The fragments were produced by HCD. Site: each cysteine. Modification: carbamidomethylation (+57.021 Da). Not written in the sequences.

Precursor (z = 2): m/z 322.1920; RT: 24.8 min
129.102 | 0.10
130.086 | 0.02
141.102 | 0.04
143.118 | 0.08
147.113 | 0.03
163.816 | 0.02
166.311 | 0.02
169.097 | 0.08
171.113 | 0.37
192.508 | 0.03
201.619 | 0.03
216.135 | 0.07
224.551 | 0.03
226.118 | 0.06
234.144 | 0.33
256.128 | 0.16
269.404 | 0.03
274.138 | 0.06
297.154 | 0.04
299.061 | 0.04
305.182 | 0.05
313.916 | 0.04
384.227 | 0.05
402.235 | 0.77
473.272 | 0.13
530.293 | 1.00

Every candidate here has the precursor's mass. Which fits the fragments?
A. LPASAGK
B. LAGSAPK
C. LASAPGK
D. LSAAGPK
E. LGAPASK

The answer is E. Matching the b and y ions to the spectrum gives 2 for A, 4 for B, 2 for C, 2 for D and 8 for E.

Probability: 99%
Ions assigned: y1-H2O = 129.10 | y1-NH3 = 130.09 | internal AP-CO = 141.10 | a2 = 143.12 | y1 = 147.11 | internal AP = 169.10 | b2 = 171.11 | y4++ = 201.62 | y2-H2O = 216.14 | internal GAP = 226.12 | y2 = 234.14 | internal PAS = 256.13 | internal GAPA = 297.15 | y3 = 305.18 | y4-H2O = 384.23 | y4 = 402.24 | y5 = 473.27 | y6 = 530.29